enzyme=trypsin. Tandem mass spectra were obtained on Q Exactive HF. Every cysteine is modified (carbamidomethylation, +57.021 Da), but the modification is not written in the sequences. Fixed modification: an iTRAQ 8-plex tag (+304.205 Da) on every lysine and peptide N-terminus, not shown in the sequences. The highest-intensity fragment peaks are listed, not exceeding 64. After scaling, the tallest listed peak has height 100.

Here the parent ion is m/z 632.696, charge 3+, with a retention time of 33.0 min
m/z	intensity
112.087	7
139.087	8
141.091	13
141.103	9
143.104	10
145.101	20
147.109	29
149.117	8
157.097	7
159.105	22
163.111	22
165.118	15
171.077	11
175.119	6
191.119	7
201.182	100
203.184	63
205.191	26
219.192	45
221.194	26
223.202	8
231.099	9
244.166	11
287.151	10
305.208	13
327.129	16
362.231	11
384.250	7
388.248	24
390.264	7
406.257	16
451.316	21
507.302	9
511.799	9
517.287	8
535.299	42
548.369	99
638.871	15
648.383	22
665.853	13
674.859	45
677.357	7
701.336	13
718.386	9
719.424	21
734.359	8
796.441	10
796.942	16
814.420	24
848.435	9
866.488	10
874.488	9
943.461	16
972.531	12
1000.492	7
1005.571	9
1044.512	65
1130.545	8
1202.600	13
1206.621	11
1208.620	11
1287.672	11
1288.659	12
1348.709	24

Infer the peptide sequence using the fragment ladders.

The neutral mass is 1895.066 Da for the 3+ precursor at m/z 632.696.

y ions read from the C-terminal end; the starting point is water plus a proton (19.018):
y1 451.316: +432.298 = K(+304.21)
y2 548.369: +97.053 = P
y? 874.488: +326.119 = a mass that would fit Y + Y
Final y -> MH+: 1021.59 = a stretch that the mass alone does not identify

b-ion series, N-terminus onward, starting at 1.007 (a proton):
b1 406.257: +405.250 = T with the terminal +304.21
b2 535.299: +129.042 = E
b3 648.383: +113.084 = L/I
b4 719.424: +71.041 = A
b5 866.488: +147.064 = F
b? 1348.709: +482.221 = a stretch that the mass alone does not identify
Taking water and the last b ion from MH+ leaves 529.35 = a mass that would fit K(+304.21) + P

Between the cleavages of b 866.488 and y 874.488, by the precursor mass: 156.10 = R

These steps get as far as TELAFR{326.119}PK, leaving the gaps open. Each L may be isoleucine.

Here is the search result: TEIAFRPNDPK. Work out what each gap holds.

- PND: calculated 326.123, observed 326.119
Total: 1895.073 Da calculated, 1895.066 Da from the precursor.

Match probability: 99%
Assigned peaks:
451.316,y1
548.369,y2
874.488,y5
406.257,b1
535.299,b2
648.383,b3
719.424,b4
866.488,b5
511.799,b6^2+
1348.709,b9
674.859,b9^2+
517.287,b2-H2O
1005.571,b6-NH3
665.853,b9-H2O^2+
507.302,a2
327.129,int. PND
112.087,R-NH3 immonium